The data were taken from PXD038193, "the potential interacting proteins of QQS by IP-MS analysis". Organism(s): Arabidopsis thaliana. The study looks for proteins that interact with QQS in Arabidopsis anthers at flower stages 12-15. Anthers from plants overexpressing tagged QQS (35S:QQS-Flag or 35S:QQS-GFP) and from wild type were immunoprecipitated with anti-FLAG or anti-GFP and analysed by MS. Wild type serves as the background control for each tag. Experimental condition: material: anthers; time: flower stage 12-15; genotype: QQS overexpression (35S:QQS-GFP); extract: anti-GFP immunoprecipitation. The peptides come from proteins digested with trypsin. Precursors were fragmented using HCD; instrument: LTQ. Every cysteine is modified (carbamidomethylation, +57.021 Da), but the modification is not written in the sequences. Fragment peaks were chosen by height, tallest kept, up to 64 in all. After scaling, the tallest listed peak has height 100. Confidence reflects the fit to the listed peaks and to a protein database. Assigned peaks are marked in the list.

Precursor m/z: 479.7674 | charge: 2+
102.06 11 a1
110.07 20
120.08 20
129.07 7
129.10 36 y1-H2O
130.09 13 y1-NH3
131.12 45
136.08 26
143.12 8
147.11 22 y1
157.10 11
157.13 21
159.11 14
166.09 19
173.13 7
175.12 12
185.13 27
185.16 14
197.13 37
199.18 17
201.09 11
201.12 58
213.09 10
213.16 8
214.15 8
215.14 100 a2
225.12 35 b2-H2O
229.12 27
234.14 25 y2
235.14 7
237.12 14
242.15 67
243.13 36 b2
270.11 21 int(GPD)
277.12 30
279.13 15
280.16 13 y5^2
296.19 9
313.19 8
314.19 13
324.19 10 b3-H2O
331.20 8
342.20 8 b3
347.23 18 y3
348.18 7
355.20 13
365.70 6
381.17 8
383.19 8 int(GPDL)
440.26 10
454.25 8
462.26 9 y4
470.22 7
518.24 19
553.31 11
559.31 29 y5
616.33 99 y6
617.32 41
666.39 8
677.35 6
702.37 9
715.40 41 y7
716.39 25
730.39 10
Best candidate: ELVGPDLSK at M+1
Certainty: 90%
Other contenders: none
Chemical formula: C42H72N10O15 | Measured neutral mass: 957.520 Da (M+1 peak)